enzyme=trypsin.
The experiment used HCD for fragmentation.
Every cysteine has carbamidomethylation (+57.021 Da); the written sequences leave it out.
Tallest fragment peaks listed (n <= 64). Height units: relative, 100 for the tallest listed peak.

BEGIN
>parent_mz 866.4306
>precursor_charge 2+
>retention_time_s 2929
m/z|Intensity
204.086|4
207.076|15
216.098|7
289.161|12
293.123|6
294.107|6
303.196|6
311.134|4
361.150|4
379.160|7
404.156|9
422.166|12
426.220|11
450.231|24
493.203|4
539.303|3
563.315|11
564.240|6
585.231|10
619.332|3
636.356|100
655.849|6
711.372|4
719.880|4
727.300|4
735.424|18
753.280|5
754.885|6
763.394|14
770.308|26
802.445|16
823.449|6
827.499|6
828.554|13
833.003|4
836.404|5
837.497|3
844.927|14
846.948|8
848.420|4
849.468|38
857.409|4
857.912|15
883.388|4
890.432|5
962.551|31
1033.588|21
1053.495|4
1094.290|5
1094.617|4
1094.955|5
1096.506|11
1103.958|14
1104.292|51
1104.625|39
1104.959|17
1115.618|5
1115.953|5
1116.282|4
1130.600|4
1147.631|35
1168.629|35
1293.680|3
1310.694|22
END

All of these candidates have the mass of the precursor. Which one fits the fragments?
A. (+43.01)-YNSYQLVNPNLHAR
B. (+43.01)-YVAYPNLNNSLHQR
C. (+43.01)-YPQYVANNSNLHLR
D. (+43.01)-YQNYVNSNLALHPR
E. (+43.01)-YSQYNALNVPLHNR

Choice E ((+43.01)-YSQYNALNVPLHNR).

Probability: 99%
Fragment ions:
207.076: b1+
216.098: internal SQ
289.161: y2+
294.107: b2+
361.150: internal SQY-H2O
379.160: internal SQY
404.156: b3-H2O+
422.166: b3+
426.220: y3+
493.203: internal SQYN
539.303: y4+
585.231: b4+
619.332: y5-NH3+
636.356: y5+
655.849: y11++
711.372: y12-NH3++
719.880: y12++
735.424: y6+
753.280: b6-NH3+
754.885: y13-NH3++
763.394: y13++
770.308: b6+
849.468: y7+
857.912: precursor-NH3++
883.388: b7+
962.551: y8+
1033.588: y9+
1096.506: b9+
1130.600: y10-NH3+
1147.631: y10+
1310.694: y11+